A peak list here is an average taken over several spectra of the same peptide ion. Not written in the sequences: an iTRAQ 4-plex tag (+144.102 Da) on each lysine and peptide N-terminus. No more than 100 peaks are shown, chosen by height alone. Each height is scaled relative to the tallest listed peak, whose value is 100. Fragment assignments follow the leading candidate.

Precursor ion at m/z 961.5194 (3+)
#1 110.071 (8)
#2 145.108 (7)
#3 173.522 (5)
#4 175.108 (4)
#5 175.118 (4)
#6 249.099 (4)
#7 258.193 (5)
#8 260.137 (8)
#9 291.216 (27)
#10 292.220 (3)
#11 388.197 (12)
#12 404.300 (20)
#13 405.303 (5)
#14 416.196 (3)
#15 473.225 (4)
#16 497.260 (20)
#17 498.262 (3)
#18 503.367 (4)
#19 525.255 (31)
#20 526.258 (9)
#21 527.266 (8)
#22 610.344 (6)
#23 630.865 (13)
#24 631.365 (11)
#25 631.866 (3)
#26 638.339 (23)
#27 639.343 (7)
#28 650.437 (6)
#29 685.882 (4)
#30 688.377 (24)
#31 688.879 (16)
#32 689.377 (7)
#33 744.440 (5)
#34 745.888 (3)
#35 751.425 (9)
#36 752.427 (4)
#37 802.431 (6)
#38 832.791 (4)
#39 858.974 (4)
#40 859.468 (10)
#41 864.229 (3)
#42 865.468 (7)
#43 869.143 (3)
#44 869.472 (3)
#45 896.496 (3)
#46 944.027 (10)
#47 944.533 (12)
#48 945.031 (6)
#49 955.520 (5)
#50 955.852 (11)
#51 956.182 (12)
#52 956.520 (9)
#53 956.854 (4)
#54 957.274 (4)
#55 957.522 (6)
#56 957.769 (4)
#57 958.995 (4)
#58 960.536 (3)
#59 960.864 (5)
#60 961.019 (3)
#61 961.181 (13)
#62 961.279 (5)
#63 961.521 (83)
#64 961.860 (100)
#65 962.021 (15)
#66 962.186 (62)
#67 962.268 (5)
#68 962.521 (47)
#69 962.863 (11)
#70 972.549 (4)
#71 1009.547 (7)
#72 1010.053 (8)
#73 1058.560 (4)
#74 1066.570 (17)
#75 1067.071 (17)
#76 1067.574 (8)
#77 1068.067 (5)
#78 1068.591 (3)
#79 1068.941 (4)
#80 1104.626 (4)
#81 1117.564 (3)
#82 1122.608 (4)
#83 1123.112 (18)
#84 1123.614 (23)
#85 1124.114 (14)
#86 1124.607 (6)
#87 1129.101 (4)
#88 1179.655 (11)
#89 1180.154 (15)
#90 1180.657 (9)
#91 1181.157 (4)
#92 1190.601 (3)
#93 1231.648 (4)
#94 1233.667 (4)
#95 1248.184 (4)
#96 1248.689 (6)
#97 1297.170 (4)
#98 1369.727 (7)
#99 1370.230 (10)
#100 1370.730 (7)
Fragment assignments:
Imm-H	110.071
tag ion	145.108
b(1)	260.137
y(1)	291.216
y(1) 13C	292.220
b(2)	388.197
y(2)	404.300
y(2) 13C	405.303
int LNMG	416.196
a(3)	497.260
a(3) 13C	498.262
y(3)	503.367
b(3)	525.255
b(3) 13C	526.258
a(4)	610.344
y(9) 2+	630.865
y(9) 2+ 13C	631.365
y(9) 2+ 13C2	631.866
b(4)	638.339
b(4) 13C	639.343
y(4)	650.437
y(10) 2+	688.377
y(10) 2+ 13C	688.879
y(10) 2+ 13C2	689.377
y(11) 2+	745.888
b(5)	751.425
b(5) 13C	752.427
y(12) 2+	802.431
y(13) 2+	858.974
b(6)	865.468
y(15) 2+	944.027
y(15) 2+ 13C	944.533
y(15) 2+ 13C2	945.031
precursor-H2O 3+	955.520
precursor-NH3 3+	955.852
precursor-NH3 3+ 13C	956.182
precursor-NH3 3+ 13C2	956.520
precursor-NH3 3+ 13C3	956.854
precursor 3+	961.521
precursor 3+ 13C	961.860
precursor 3+ 13C2	962.186
precursor 3+ 13C3	962.521
y(16) 2+	1009.547
y(16) 2+ 13C	1010.053
y(17) 2+	1066.570
y(17) 2+ 13C	1067.071
y(17) 2+ 13C2	1067.574
y(17) 2+ 13C3	1068.067
y(8)	1104.626
y(18) 2+	1123.112
y(18) 2+ 13C	1123.614
y(18) 2+ 13C2	1124.114
y(18) 2+ 13C3	1124.607
y(19) 2+	1179.655
y(19) 2+ 13C	1180.154
y(19) 2+ 13C2	1180.657
y(19) 2+ 13C3	1181.157
b(19) 2+	1190.601
y(20) 2+	1248.184
y(20) 2+ 13C	1248.689
Potential peptides:
1. DQHLLNMGILIDDRPNNEFVIK: 99%
Modified residues: only the fixed ones
Elemental formula: C122[13C]6H208N34[15N]2O37S
Calculated monoisotopic mass: 2881.5364 Da
Matched intensity: 80%
Backbone bonds with an ion: 17 of 21

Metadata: Source organism: Plasmodium falciparum. Spectra were acquired by HCD fragmentation.